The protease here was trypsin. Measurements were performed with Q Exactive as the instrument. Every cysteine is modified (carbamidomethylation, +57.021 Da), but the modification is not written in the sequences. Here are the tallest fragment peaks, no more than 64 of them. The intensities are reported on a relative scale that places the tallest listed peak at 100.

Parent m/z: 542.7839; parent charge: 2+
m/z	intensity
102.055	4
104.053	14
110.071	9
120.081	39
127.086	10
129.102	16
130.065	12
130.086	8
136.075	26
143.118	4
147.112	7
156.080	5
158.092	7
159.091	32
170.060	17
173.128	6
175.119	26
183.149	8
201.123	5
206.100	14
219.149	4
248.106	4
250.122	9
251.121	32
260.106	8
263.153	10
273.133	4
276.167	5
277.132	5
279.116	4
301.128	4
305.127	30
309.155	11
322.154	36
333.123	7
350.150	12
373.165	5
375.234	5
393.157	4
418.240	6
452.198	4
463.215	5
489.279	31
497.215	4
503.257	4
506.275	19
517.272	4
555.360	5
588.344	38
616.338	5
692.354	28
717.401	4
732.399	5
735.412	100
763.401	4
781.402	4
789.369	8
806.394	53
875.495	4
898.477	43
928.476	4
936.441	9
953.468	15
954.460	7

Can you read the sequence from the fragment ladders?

The precursor, m/z 542.7839 with charge state 2+, has neutral mass 1083.553 Da.

Reading the y ions from the C-terminus, with water plus a proton (19.018) as the start:
y1 175.119: +156.101 = R
y? 418.240: +243.121 = a gap that could be D + K, or R + S
y? 489.279: +71.039 = A
y? 588.344: +99.065 = V
y? 735.412: +147.068 = F
y? 898.477: +163.065 = Y
What is left from the last y ion to MH+: 186.08 = W

b ladder from the N-terminus, baseline proton = 1.007:
b2 350.150: +349.143 = a gap that could be W + Y
b3 497.215: +147.065 = F

Sequence with mass gaps: WYFVA<243.121>R.

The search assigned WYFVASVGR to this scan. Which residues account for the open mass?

SVG accounts for the 243.121 gap (calc. 243.122).
The whole peptide comes to 1083.550 Da, against 1083.553 measured.

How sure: 0.99
Ion assignments:
  120.081 immonium F
  136.075 immonium Y
  158.092 y1-NH3
  159.091 immonium W
  175.119 y1
  322.154 a2
  350.150 b2
  418.240 y4
  489.279 y5
  497.215 b3
  588.344 y6
  717.401 y7-H2O
  735.412 y7
  898.477 y8
Probably mixed in: MFNWMVTR (2+, m/z 542.76): y2 276.167, b2 279.116, y3 375.234, b3 393.157, y4 506.275, y5 692.354, y6 806.394, y7 953.468